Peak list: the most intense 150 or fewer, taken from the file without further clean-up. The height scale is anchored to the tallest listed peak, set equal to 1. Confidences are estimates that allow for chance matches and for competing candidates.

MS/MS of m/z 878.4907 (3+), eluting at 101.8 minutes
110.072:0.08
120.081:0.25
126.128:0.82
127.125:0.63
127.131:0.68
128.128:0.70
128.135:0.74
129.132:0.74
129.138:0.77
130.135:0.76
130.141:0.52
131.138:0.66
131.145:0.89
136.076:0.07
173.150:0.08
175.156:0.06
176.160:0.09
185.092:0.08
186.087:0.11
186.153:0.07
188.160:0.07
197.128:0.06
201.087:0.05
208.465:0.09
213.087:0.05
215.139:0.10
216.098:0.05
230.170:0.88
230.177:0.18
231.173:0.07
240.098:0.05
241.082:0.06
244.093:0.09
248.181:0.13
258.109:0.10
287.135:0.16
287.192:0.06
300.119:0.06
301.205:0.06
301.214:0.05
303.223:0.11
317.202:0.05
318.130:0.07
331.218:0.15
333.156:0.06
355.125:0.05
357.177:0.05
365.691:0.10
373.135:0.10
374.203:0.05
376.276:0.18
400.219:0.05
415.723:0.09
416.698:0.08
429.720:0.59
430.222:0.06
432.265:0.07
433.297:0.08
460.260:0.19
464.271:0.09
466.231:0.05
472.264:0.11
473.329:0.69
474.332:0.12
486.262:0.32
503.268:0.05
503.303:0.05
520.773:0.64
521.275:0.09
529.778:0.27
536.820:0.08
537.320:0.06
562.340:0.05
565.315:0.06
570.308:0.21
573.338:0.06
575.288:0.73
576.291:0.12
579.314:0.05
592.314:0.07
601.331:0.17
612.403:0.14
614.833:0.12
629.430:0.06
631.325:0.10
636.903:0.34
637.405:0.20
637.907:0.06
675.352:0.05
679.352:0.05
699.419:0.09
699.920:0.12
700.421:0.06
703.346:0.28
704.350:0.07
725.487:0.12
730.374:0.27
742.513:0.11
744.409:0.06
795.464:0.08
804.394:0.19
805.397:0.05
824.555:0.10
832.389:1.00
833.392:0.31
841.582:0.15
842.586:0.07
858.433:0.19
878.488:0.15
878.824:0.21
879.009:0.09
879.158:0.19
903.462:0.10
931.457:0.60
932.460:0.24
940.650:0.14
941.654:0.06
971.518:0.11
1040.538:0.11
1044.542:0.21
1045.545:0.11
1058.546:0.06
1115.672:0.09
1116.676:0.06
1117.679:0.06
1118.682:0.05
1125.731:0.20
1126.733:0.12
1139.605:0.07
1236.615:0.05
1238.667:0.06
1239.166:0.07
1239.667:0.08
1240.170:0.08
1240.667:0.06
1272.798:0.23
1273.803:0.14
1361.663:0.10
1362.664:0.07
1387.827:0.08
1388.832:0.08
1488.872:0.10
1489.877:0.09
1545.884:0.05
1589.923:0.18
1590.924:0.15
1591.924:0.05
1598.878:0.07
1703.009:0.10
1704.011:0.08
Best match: [TMT6plex]-TEDQEVITTDFGQVVLRPK[TMT6plex]
Posterior probability: 99%
Other candidates: n/a
PTMs: a TMT 6/10/11-plex tag on the N-terminus and a TMT 6/10/11-plex tag on K19 | Chemical formula: C111[13C]8H195N27[15N]2O37 | Share of listed intensity explained: 73% | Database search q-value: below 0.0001 | Protein's organism: Homo sapiens | Neutral mass: 2632.450 Da | Residues whose order the peaks leave open: G12-Q13
Assignments:
| m/z | ion |
|---|---|
| 120.081 | imm(F) |
| 126.128 | reporter ion |
| 127.125 | reporter ion |
| 127.131 | reporter ion |
| 128.128 | reporter ion |
| 128.135 | reporter ion |
| 129.132 | reporter ion |
| 129.138 | reporter ion |
| 130.135 | reporter ion |
| 130.141 | reporter ion |
| 131.138 | reporter ion |
| 131.145 | reporter ion |
| 186.087 | GQ internal |
| 197.128 | IT-H2O internal |
| 215.139 | IT internal |
| 216.098 | DQ-CO internal |
| 230.170 | cleaved tag |
| 231.173 | cleaved tag iso1 |
| 240.098 | QE-H2O internal |
| 244.093 | DQ internal |
| 258.109 | QE internal |
| 300.119 | TTD-H2O internal |
| 303.223 | a1+ |
| 318.130 | TTD internal |
| 331.218 | b1+ |
| 333.156 | FGQ internal |
| 355.125 | EDQ-H2O internal |
| 357.177 | QEV internal |
| 373.135 | EDQ internal |
| 376.276 | y1+ |
| 432.265 | a2+ |
| 460.260 | b2+ |
| 473.329 | y2+ |
| 474.332 | y2+ iso1 |
| 575.288 | b3+ |
| 576.291 | b3+ iso1 |
| 612.403 | y3-NH3+ |
| 629.430 | y3+ |
| 636.903 | y9++ |
| 637.405 | y9++ iso1 |
| 637.907 | y9++ iso2 |
| 675.352 | a4+ |
| 703.346 | b4+ |
| 704.350 | b4+ iso1 |
| 725.487 | y4-NH3+ |
| 742.513 | y4+ |
| 795.464 | y12++ |
| 804.394 | a5+ |
| 805.397 | a5+ iso1 |
| 824.555 | y5-NH3+ |
| 832.389 | b5+ |
| 833.392 | b5+ iso1 |
| 841.582 | y5+ |
| 842.586 | y5+ iso1 |
| 878.488 | prec+++ |
| 878.824 | prec+++ iso1 |
| 879.158 | prec+++ iso2 |
| 903.462 | a6+ |
| 931.457 | b6+ |
| 932.460 | b6+ iso1 |
| 940.650 | y6+ |
| 941.654 | y6+ iso1 |
| 1044.542 | b7+ |
| 1045.545 | b7+ iso1 |
| 1125.731 | y8+ |
| 1126.733 | y8+ iso1 |
| 1272.798 | y9+ |
| 1273.803 | y9+ iso1 |
| 1361.663 | b10+ |
| 1362.664 | b10+ iso1 |
| 1387.827 | y10+ |
| 1388.832 | y10+ iso1 |
| 1488.872 | y11+ |
| 1489.877 | y11+ iso1 |
| 1589.923 | y12+ |
| 1590.924 | y12+ iso1 |
| 1591.924 | y12+ iso2 |
| 1703.009 | y13+ |
| 1704.011 | y13+ iso1 |

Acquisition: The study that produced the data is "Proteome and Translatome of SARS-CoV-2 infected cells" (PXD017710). The sample was prepared from Homo sapiens. The proteins underwent trypsin digestion. Spectra were recorded on Q Exactive HF using HCD fragmentation.